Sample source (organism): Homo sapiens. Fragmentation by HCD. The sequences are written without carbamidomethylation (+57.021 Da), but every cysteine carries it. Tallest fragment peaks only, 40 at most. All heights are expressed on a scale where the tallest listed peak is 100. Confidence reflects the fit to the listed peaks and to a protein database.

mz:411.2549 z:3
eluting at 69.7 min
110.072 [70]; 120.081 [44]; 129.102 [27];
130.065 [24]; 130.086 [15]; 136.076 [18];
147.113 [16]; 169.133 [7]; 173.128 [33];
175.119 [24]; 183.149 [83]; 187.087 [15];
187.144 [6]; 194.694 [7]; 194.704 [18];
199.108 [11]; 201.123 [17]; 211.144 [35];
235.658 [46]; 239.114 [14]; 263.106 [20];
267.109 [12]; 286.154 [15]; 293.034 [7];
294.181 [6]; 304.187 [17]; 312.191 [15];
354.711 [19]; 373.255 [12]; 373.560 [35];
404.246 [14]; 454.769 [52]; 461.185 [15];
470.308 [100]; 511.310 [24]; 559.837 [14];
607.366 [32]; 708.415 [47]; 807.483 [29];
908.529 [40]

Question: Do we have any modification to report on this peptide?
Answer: No, none to report.

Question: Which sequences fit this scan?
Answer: IPLTVTHPVVR
Confidence in the match: 0.99
Competing matches: nothing close

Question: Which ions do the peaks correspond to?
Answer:
| m/z | ion |
|---|---|
| 110.072 | immonium H |
| 173.128 | int. TV-28 |
| 175.119 | y1 |
| 183.149 | a2 |
| 201.123 | int. TV |
| 211.144 | b2 |
| 235.658 | y4^2 |
| 239.114 | int. TH |
| 294.181 | int. PLT-18 |
| 304.187 | y5^2 |
| 312.191 | int. PLT |
| 354.711 | y6^2 |
| 373.255 | y3 |
| 373.560 | y10^3 |
| 404.246 | y7^2 |
| 454.769 | y8^2 |
| 470.308 | y4 |
| 511.310 | y9^2 |
| 559.837 | y10^2 |
| 607.366 | y5 |
| 708.415 | y6 |
| 807.483 | y7 |
| 908.529 | y8 |